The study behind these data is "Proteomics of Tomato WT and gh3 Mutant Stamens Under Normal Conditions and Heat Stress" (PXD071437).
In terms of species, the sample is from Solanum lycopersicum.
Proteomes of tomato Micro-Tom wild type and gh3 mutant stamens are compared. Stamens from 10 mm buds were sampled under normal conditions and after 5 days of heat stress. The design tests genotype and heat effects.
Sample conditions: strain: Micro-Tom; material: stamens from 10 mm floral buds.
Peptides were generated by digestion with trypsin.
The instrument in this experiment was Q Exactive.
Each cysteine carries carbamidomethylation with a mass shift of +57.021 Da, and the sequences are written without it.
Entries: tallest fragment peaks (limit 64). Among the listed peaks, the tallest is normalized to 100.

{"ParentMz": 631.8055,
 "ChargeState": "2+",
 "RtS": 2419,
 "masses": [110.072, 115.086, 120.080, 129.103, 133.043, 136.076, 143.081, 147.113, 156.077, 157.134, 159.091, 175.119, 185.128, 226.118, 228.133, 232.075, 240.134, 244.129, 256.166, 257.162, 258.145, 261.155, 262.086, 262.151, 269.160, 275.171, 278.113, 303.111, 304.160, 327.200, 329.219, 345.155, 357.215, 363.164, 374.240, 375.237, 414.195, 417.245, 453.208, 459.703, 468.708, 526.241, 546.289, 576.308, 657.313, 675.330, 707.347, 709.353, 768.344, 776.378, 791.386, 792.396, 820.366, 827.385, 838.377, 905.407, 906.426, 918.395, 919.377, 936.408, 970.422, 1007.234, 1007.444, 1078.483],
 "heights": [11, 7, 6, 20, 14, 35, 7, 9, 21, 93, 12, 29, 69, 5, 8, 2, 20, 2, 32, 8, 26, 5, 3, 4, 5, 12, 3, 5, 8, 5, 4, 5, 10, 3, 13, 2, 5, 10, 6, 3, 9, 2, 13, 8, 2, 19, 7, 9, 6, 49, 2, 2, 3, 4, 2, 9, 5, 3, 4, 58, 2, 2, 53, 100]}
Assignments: 175.119 -> y1 | 304.160 -> y2 | 417.245 -> y3 | 546.289 -> y4 | 675.330 -> y5 | 776.378 -> y6 | 936.408 -> y7 | 468.708 -> y7^2 | 1007.444 -> y8 | 1078.483 -> y9 | 185.128 -> b2 | 256.166 -> b3 | 327.200 -> b4 | 918.395 -> y7-H2O | 919.377 -> y7-NH3 | 459.703 -> y7-H2O^2 | 157.134 -> a2 | 115.086 -> int AA-CO | 143.081 -> int AA | 232.075 -> int AC | 262.086 -> int CT | 303.111 -> int AAC | 133.043 -> immonium C(cam)
ID: AIAACTEEIER
Chance of being right: 99%
Mods: only the fixed ones | Calculated mass: 1261.5973 Da | Intensity explained: 64% | Bonds covered: 9 of 10 | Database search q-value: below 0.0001 | Neutral mass: 1261.596 Da | Order not shown by the fragments: A1-I2